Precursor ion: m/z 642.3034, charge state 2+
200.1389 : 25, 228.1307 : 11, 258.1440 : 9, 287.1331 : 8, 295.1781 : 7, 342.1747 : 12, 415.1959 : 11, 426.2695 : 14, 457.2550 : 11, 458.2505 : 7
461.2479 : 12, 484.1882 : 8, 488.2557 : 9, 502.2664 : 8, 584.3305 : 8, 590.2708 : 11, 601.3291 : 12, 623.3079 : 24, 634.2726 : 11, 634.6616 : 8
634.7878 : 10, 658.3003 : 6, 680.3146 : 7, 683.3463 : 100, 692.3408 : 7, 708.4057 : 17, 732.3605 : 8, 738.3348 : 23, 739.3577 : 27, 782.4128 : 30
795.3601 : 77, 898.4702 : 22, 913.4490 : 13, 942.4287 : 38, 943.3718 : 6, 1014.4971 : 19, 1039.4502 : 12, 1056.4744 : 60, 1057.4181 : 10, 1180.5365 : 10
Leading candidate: NINFGN(+0.98)GANSFK
Match probability: 0.90
Molecular formula: C56H82N16O19; Calculated monoisotopic mass: 1282.5942 Da; Intensity explained: 39%; Cleavages seen: 5 of 11; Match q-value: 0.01; Protein match: Carbohydrate binding family 6 (Cthe_3012, A3DJS9); Protein positions: 475-486; Precursor neutral mass: 1282.592 Da; Residues whose order the peaks leave open: N1-I2, G7-K12
Fragment assignments:
| m/z | ion |
|---|---|
| 200.1389 | a2 |
| 228.1307 | b2 |
| 342.1747 | b3 |
| 623.3079 | y6 |
| 738.3348 | y7 |
| 795.3601 | y8 |
| 942.4287 | y9 |
| 1039.4502 | y10-NH3 |
| 1056.4744 | y10 |

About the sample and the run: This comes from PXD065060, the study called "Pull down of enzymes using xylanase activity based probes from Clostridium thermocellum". Origin (species): Acetivibrio thermocellus DSM 2360. Recorded for this sample: strain: DSM 2360; material: secretome; medium: MTC medium with cellobiose. Peptides were produced with trypsin as the protease. Instrument | timsTOF HT.